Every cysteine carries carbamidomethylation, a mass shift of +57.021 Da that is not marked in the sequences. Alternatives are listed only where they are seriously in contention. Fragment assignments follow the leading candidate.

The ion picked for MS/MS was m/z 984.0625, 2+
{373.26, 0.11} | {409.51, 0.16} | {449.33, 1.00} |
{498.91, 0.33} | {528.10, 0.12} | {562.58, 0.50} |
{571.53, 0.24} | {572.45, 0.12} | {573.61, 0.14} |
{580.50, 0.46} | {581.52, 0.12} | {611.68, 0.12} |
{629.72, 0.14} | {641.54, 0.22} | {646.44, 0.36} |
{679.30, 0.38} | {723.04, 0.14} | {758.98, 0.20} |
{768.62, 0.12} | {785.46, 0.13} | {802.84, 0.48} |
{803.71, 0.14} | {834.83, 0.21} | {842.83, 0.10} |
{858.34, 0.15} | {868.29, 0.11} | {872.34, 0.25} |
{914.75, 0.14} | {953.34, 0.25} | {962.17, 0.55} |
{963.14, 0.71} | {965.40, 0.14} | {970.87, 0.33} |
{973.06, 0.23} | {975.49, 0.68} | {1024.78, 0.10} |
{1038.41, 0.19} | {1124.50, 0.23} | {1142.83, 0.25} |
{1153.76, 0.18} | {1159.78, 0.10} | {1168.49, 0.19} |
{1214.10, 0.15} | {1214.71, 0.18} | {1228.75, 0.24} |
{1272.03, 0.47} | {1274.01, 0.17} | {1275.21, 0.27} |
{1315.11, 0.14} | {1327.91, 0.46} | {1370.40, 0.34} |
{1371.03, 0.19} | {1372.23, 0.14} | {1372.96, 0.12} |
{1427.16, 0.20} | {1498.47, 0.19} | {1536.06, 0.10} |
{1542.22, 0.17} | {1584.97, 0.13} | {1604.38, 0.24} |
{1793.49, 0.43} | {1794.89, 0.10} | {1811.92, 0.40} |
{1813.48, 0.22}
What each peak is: 802.84 y6+ | 1159.78 y9+ +EVE | 858.34 y14++ | 580.50 b5+ | 1536.06 b13+ | 768.62 b13++ | 1142.83 y9-NH3+ | 1584.97 y13-NH3+ | 449.33 b4-H2O+ | 562.58 b5-H2O+ | 571.53 y4-NH3+ or y9-H2O++ | 914.75 y15++ or y7-NH3+ | 975.49 parent-H2O++ | 581.52 b5+ iso1 | 803.71 y6+ iso1
Likeliest peptide: [Delta:H(2)C(2)]-ILITIVEEVETLRQER - high, 90%
Modified residues: an acetaldehyde adduct on the N-terminus | Calculated mass: 1966.1099 Da | Error: +0.3 ppm | Explained intensity: 29% | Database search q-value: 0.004 | Protein: Plectin (PLEC, Q15149) | Residues: 3424-3439

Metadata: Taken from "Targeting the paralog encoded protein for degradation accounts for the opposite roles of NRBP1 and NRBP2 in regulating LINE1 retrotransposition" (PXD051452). The biological material was derived from Homo sapiens. Experimental condition: strain: MCF-7; material: cells; extract: immunoprecipitate, in-gel trypsin digest. The proteins were cleaved with trypsin. The fragment scans are low resolution (about ±0.5 m/z).